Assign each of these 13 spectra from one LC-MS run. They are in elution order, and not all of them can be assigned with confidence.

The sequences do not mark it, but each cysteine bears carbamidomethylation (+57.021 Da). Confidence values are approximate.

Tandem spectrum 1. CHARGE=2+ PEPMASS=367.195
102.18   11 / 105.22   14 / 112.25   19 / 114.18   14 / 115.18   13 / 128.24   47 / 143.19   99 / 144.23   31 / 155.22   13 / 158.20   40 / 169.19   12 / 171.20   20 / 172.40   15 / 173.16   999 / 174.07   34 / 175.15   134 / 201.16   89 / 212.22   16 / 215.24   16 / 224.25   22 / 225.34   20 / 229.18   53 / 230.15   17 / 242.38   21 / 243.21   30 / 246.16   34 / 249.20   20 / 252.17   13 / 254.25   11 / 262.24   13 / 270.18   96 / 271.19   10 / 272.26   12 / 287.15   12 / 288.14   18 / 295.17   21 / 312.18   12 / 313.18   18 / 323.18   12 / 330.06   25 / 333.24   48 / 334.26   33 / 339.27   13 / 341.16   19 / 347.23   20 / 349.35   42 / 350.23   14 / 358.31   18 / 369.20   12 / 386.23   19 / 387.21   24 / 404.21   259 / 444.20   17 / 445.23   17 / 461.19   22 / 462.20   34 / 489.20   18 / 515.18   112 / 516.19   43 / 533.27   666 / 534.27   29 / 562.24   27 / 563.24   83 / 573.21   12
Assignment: SIEGTAR (95%)
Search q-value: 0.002
Explained peaks:
m/z 173.16: a2
m/z 175.15: y1
m/z 201.16: b2
m/z 229.18: y2-NH3
m/z 246.16: y2
m/z 347.23: y3
m/z 404.21: y4
m/z 515.18: y5-H2O
m/z 533.27: y5
m/z 534.27: y5 isotope

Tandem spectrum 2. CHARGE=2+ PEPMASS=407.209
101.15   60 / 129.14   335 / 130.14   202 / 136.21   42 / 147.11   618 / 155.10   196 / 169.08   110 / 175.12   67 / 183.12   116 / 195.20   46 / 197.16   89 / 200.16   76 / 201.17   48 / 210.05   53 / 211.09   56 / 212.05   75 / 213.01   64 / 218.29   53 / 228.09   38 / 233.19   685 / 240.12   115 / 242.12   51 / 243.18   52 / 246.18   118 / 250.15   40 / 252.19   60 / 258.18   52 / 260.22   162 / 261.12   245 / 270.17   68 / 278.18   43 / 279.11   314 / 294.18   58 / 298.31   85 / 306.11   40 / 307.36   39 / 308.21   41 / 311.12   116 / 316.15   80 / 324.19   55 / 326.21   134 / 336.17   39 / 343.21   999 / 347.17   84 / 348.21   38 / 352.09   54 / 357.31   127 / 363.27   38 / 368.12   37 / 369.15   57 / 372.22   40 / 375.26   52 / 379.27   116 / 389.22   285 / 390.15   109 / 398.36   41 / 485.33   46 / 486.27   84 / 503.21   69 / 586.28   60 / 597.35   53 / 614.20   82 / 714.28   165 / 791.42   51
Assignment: (pyro)-QAQQEVK (95%)
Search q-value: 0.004
Explained peaks:
m/z 129.14: y1-H2O
m/z 147.11: y1
m/z 155.10: a2
m/z 183.12: b2
m/z 228.09: y2-H2O
m/z 246.18: y2
m/z 294.18: b3-NH3
m/z 311.12: b3
m/z 316.15: y5^2
m/z 357.31: y3-H2O
m/z 375.26: y3
m/z 485.33: y4-H2O
m/z 486.27: y4-NH3
m/z 503.21: y4

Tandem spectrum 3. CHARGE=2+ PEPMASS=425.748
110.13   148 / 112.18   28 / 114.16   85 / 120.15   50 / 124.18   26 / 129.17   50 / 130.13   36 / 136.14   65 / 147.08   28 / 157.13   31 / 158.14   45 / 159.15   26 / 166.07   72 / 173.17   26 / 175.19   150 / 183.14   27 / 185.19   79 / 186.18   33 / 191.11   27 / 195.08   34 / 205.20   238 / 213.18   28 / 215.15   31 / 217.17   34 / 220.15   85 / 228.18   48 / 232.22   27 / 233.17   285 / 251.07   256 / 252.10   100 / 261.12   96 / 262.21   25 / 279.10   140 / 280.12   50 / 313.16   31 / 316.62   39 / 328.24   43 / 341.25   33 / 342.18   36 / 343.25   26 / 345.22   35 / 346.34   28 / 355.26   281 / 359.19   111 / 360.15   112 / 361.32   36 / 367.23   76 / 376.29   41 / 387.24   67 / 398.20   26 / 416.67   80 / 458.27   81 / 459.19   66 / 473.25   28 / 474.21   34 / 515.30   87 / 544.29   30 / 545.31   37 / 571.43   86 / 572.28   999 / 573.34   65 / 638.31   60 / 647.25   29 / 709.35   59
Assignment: no confident match

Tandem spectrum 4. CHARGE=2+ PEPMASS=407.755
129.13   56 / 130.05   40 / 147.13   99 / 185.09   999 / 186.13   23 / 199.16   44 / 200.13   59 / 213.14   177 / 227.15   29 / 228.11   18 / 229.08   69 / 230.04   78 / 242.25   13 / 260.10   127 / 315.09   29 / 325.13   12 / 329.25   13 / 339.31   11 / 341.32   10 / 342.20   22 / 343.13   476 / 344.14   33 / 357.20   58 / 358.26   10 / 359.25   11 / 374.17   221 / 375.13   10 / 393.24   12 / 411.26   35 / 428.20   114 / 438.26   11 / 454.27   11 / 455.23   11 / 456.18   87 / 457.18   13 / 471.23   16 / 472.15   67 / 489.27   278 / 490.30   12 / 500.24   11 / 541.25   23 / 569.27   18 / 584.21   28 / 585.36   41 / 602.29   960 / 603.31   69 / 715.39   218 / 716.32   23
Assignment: VIIDNLK (99%)
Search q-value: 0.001
Protein: Putative major capsid protein (SPN3US_0075, G5DEG8)
Explained peaks:
m/z 129.13: y1-H2O
m/z 147.13: y1
m/z 185.09: a2
m/z 213.14: b2
m/z 260.10: y2
m/z 357.20: y3-NH3
m/z 358.26: y3-NH3 isotope
m/z 374.17: y3
m/z 375.13: y3 isotope
m/z 472.15: y4-NH3
m/z 489.27: y4
m/z 490.30: y4 isotope
m/z 584.21: y5-H2O
m/z 585.36: y5-NH3
m/z 602.29: y5
m/z 603.31: y5 isotope
m/z 715.39: y6
m/z 716.32: y6 isotope

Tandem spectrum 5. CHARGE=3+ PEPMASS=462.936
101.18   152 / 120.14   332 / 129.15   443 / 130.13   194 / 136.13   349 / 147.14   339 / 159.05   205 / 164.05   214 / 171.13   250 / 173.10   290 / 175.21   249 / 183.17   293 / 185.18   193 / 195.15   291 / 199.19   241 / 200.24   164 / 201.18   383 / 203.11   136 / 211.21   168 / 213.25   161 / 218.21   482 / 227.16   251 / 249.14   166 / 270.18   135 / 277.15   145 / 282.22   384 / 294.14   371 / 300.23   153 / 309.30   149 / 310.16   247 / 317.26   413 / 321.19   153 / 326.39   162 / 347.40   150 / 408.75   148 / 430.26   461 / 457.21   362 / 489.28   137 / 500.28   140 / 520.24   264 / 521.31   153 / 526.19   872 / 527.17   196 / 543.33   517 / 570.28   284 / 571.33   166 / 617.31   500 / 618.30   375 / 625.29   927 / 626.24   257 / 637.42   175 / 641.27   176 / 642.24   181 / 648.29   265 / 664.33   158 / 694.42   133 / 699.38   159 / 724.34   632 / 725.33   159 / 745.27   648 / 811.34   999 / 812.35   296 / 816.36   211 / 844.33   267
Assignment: LDRDTSGVLLVAK (99%)
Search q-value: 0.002
Explained peaks:
m/z 129.15: y1-H2O
m/z 147.14: y1
m/z 159.05: y3^2
m/z 201.18: a2
m/z 218.21: y2
m/z 317.26: y3
m/z 430.26: y4
m/z 457.21: p-H2O^3
m/z 500.28: b4
m/z 543.33: y5
m/z 637.42: y12^2
m/z 699.38: y7
m/z 745.27: b7
m/z 844.33: b8

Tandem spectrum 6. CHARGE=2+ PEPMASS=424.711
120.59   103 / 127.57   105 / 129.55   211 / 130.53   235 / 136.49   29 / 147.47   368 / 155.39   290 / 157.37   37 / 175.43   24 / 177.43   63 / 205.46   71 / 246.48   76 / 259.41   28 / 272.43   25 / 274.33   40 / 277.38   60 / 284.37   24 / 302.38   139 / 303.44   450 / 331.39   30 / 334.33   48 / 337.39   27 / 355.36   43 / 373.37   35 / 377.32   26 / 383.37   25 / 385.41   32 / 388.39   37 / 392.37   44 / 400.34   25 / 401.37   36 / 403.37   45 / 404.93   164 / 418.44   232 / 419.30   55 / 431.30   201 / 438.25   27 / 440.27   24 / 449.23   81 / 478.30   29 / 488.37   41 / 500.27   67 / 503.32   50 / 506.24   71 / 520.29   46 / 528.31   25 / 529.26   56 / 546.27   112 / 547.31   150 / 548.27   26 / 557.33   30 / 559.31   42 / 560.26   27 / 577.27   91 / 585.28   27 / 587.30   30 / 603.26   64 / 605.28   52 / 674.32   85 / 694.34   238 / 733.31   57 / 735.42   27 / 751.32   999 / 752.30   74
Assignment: unidentified

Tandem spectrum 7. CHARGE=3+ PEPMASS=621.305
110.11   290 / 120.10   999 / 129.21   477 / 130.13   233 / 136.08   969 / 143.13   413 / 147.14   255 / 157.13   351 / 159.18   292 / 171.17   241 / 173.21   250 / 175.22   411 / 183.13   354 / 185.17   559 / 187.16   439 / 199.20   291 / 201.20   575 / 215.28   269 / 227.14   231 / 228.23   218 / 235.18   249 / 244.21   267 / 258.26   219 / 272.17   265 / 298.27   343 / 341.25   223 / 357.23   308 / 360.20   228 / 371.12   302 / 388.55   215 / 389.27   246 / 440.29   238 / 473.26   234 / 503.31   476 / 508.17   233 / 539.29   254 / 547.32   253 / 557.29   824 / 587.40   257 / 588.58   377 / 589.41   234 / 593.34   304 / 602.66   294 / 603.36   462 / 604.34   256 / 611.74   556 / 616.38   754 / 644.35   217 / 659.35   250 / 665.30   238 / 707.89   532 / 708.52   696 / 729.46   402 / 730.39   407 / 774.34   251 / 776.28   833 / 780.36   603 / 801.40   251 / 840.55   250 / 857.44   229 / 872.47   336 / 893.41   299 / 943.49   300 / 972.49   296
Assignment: unidentified

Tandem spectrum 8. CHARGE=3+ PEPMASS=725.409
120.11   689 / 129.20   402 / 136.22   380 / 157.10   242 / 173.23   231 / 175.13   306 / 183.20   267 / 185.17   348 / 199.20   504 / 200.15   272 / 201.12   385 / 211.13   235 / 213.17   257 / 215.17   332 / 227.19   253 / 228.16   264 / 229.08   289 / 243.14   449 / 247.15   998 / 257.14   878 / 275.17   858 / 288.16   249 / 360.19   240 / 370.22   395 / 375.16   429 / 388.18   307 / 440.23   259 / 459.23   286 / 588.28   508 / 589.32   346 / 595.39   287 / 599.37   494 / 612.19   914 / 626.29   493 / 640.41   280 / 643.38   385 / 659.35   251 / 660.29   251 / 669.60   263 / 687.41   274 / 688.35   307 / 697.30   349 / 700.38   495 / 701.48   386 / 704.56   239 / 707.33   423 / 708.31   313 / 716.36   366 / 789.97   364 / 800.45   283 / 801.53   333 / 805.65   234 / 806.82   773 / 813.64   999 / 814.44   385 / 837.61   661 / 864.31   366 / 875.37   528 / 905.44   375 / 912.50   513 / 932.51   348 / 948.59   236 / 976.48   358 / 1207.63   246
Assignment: unidentified

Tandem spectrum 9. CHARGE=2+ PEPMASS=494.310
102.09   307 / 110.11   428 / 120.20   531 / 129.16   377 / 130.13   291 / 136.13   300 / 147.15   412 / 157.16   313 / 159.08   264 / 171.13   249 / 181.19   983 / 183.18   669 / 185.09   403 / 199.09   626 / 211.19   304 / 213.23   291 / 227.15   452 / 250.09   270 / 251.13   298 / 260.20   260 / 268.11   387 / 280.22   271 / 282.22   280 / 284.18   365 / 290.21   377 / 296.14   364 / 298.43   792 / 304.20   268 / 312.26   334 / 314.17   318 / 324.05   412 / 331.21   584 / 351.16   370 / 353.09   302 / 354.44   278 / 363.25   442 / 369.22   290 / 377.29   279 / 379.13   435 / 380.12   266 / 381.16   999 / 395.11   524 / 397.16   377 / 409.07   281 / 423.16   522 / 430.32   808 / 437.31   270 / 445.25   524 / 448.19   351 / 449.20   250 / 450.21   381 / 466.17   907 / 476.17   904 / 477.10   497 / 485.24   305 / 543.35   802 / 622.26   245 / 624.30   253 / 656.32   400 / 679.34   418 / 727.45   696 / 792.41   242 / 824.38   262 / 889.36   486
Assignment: unidentified

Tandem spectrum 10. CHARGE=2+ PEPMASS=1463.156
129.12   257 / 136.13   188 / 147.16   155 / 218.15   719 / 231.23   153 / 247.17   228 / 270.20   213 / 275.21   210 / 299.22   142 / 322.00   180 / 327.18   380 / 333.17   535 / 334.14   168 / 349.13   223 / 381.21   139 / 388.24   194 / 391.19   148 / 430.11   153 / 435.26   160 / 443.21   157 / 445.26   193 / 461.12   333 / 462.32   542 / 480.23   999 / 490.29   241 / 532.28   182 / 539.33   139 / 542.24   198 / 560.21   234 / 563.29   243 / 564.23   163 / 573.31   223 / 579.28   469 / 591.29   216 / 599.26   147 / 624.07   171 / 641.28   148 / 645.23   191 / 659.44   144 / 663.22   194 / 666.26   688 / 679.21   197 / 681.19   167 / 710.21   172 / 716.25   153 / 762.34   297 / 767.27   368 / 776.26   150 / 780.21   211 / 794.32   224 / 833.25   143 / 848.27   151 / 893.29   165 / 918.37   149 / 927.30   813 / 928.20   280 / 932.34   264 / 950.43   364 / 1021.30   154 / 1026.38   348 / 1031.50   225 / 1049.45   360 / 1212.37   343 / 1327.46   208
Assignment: unassigned

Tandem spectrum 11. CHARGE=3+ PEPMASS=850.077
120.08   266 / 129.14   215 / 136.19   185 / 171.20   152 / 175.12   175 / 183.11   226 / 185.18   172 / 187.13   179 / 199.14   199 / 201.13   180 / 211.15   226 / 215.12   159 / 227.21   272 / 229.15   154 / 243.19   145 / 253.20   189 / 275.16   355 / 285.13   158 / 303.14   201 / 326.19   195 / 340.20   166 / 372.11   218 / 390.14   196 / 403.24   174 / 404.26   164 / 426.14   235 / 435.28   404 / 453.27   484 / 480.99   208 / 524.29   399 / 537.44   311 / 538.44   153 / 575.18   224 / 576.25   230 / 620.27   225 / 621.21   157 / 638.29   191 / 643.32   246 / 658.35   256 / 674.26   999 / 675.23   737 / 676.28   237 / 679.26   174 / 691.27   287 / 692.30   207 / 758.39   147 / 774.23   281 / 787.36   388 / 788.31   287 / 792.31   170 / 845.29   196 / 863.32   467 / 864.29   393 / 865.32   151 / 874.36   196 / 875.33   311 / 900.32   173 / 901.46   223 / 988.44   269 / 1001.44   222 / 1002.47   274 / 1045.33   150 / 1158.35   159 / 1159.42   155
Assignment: no peptide assigned

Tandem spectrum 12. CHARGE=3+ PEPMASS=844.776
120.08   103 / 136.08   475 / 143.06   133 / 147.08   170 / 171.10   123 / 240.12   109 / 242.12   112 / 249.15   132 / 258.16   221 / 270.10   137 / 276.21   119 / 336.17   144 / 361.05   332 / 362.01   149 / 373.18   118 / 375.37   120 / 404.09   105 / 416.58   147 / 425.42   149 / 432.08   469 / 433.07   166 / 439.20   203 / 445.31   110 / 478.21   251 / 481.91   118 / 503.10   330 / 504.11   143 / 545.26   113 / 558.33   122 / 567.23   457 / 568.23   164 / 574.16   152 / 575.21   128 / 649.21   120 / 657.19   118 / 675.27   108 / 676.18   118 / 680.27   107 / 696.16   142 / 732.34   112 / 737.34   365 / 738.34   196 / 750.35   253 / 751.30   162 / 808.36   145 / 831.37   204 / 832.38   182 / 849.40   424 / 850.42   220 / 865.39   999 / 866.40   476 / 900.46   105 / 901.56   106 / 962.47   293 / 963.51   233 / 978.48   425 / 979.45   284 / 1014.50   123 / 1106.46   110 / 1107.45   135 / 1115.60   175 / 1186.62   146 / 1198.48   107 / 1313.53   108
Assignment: no peptide assigned

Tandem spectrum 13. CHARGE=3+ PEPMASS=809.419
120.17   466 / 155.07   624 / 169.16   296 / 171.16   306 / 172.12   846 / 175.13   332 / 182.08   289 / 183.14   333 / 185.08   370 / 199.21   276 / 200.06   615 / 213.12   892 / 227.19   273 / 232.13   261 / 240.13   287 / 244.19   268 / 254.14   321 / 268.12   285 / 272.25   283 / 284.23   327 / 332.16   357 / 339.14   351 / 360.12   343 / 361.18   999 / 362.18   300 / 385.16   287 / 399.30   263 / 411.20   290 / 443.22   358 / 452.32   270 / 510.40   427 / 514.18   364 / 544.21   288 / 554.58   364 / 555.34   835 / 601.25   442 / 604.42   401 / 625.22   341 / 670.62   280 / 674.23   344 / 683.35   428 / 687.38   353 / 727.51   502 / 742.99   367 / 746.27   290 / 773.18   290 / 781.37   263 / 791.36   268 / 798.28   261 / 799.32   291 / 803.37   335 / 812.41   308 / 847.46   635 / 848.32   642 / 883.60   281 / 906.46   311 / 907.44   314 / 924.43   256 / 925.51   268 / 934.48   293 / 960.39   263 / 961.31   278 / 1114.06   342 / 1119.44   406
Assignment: unassigned

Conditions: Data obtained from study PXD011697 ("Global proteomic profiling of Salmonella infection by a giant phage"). Sample species: Salmonella phage SPN3US. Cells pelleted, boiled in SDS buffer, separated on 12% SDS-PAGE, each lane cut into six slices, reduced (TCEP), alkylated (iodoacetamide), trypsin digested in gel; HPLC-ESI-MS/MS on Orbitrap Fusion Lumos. Recorded for this sample: material: cells; medium: M9CA medium with glucose. The proteins had been digested by trypsin. MS/MS acquired on Orbitrap Fusion Lumos. The fragment scans are low resolution (about ±0.5 m/z).